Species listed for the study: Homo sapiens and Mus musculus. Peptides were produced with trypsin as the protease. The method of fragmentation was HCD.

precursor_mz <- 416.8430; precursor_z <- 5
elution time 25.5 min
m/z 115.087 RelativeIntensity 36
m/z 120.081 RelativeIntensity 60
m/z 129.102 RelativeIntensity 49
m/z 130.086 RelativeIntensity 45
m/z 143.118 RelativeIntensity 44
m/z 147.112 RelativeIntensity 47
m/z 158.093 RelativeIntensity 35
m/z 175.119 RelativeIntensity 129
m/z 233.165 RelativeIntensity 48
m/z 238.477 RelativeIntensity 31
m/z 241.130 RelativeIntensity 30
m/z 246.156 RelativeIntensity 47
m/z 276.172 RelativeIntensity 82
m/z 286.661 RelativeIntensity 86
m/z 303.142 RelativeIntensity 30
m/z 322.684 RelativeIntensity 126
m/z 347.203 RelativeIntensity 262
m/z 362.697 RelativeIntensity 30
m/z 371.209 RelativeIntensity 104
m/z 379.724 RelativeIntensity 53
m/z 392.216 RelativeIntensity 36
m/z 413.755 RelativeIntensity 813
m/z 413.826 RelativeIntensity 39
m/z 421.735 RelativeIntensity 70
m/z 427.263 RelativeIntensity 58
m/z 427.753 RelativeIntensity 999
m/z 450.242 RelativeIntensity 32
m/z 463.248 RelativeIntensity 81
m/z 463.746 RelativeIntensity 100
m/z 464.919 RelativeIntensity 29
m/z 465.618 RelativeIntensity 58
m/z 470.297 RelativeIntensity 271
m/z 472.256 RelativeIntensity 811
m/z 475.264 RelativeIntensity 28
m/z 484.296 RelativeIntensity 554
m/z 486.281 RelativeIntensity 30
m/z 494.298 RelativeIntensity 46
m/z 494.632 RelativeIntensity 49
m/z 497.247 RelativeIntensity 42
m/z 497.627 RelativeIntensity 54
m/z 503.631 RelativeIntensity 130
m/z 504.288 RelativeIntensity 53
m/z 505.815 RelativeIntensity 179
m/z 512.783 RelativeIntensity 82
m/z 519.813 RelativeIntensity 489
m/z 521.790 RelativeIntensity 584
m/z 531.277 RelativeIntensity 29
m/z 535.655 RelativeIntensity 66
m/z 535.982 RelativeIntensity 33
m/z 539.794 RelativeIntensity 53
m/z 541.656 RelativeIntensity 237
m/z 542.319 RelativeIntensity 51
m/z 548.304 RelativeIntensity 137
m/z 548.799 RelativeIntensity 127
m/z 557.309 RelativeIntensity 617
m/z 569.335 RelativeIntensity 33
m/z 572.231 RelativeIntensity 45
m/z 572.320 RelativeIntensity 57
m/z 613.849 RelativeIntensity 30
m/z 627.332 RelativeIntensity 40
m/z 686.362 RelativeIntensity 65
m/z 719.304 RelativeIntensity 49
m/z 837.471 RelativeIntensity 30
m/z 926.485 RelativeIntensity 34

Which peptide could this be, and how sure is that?
YRPRAPIIAVTRNPQTAR (confidence 0.99)

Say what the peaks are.
158.093 = y1-NH3+ | 175.119 = y1+ | 246.156 = y2+ | 286.661 = y5++ | 303.142 = b2-NH3+ | 322.684 = b5++ | 347.203 = y3+ | 362.697 = b6-NH3++ | 371.209 = b6++ | 421.735 = y7++ | 427.753 = b7++ | 463.248 = y8-H2O++ | 463.746 = y8-NH3++ | 465.618 = b12+++ | 472.256 = y8++ | 475.264 = y4+ | 484.296 = b8++ | 503.631 = b13+++ | 512.783 = y9-H2O++ | 519.813 = b9++ | 521.790 = y9++ | 535.982 = b14+++ | 548.304 = y10-H2O++ | 548.799 = y10-NH3++ | 557.309 = y10++ | 613.849 = y11++ | 627.332 = b5-NH3+ | 686.362 = y6+ | 837.471 = b7-NH3+ | 926.485 = y8-NH3+